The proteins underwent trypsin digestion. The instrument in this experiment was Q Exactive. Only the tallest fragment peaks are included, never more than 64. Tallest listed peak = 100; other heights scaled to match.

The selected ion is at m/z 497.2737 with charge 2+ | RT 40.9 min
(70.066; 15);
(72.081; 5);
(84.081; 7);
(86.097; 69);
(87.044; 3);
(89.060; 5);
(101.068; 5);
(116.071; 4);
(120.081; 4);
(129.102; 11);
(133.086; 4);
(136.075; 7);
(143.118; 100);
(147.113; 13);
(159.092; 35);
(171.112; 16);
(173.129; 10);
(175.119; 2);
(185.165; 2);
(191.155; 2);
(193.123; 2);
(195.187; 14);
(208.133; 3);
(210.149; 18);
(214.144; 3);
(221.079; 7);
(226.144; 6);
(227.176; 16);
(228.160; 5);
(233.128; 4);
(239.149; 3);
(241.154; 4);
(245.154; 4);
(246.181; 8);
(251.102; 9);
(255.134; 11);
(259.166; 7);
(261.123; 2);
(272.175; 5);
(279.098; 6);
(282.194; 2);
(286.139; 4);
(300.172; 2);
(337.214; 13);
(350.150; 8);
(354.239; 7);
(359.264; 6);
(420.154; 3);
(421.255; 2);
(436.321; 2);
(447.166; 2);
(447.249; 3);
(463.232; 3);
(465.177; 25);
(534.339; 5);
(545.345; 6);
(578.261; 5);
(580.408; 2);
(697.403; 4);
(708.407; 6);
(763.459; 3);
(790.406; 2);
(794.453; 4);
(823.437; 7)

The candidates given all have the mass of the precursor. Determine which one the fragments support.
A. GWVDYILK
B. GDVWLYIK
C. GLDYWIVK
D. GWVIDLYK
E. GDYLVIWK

Candidate C, GLDYWIVK.

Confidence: 99%
Annotation:
mz,ion
147.113,y1
246.181,y2
359.264,y3
545.345,y4
708.407,y5
823.437,y6
171.112,b2
286.139,b3
129.102,y1-18
143.118,a2
251.102,internal-DY-28
272.175,internal-WI-28
279.098,internal-DY
300.172,internal-WI
350.150,internal-YW
463.232,internal-YWI
465.177,internal-DYW
578.261,internal-LDYW
72.081,imm. V
84.081,imm. K-17
86.097,imm. L/I
136.075,imm. Y
159.092,imm. W
Looks chimeric with: TVPYLFVR, charge 2, m/z 497.79; its peaks: y1 175.119, y3 421.255, y4 534.339, y5 697.403, y6 794.453